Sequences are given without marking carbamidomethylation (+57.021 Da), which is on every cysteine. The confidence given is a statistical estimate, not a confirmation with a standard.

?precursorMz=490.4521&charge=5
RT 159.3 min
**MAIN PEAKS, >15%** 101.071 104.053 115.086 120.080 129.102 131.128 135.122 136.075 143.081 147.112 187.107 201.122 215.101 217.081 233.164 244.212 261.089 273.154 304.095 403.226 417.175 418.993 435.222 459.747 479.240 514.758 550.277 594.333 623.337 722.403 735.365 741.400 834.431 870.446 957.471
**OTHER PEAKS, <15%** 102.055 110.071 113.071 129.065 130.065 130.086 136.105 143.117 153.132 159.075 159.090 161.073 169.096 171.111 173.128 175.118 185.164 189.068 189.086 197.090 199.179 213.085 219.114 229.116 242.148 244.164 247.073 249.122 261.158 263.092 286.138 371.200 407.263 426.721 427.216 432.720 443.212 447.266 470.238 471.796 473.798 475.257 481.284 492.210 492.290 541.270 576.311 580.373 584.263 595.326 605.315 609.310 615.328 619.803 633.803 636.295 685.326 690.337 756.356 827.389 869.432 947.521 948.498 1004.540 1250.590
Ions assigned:
| m/z | ion |
|---|---|
| 101.071 | a2 |
| 102.055 | imm(E) |
| 104.053 | imm(M) |
| 115.086 | internal-AA-28 |
| 120.080 | imm(F) |
| 129.065 | b2 |
| 129.102 | y1-18 |
| 130.086 | y1-17 |
| 136.075 | imm(Y) |
| 143.081 | internal-AA |
| 143.117 | internal-IG-28 |
| 147.112 | y1 |
| 159.075 | internal-AS |
| 161.073 | internal-GM-28 |
| 171.111 | internal-IG |
| 187.107 | y2-17 |
| 189.068 | internal-GM |
| 189.086 | internal-TD-28 |
| 215.101 | internal-DV |
| 217.081 | internal-TD |
| 242.148 | internal-VAA |
| 247.073 | internal-MD |
| 273.154 | y3-18 |
| 286.138 | internal-DVA |
| 304.095 | internal-GMD |
| 371.200 | y6(2+) |
| 417.175 | internal-IGMD |
| 426.721 | y7-18(2+) |
| 427.216 | y7-17(2+) |
| 447.266 | y4 |
| 470.238 | y8-18(2+) |
| 479.240 | y8(2+) |
| 514.758 | y9(2+) |
| 541.270 | y10-18(2+) |
| 550.277 | y10(2+) |
| 594.333 | y5 |
| 636.295 | b6 |
| 735.365 | b7 |
| 741.400 | y6 |
| 834.431 | b8 |
| 870.446 | y7 |
| 947.521 | b9 |
| 957.471 | y8 |
| 1004.540 | b10 |
| 1250.590 | b12 |
Best candidate: AGYTDKVVIGMDVAASEFFRSGK - 0.99
PTMs: none | Chemical formula: C109H170N28O34S | Error: +3.5 ppm | Protein: Alpha-enolase (ENO1, P06733) | Residues: 234-256 | Stretches of unproven order: A1-G2, Y3-K6, M11-D12, R20-G22

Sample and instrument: Organism(s): Homo sapiens. The proteins were cleaved with trypsin. How were the ions fragmented? By HCD.